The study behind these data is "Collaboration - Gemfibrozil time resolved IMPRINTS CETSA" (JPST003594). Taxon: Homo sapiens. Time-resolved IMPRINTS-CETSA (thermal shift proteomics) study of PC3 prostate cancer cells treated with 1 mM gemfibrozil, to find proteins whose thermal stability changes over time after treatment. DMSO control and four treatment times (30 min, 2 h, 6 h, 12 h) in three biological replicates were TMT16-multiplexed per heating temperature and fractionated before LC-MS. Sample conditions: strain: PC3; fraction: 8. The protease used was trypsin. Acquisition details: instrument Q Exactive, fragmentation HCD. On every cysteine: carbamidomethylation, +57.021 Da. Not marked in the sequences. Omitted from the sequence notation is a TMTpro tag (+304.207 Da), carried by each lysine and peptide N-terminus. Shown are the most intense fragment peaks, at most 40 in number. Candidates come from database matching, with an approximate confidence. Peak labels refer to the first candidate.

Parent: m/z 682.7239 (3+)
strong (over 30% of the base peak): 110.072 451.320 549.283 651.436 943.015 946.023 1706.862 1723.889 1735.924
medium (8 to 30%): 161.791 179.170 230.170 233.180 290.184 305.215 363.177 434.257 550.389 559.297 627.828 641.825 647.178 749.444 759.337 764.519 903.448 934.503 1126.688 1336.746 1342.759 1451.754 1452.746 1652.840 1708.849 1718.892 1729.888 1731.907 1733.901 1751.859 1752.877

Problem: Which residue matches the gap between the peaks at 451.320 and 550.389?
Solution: The observed gap, 99.069, agrees with the residue mass of valine (V), 99.068.

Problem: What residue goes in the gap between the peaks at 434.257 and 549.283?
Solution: The gap comes to 115.026. The residue that fits is aspartate (D), residue mass 115.027.

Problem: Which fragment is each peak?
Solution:
451.320: y1 +K
550.389: y2 +V
651.436: y3 +T
764.519: y4 +L
1126.688: y8
749.444: y11(2+) +SQR
434.257: b1 +E
549.283: b2 +D
641.825: b9(2+)
903.448: b5-NH3
363.177: internal-PGAH
110.072: Imm-H
305.215: intact tag

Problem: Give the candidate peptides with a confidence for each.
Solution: EDSQRPGAHLTVK
Probability correct: 99%

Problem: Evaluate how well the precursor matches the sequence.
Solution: We calculate m/z 682.7244, so the error is -0.8 ppm.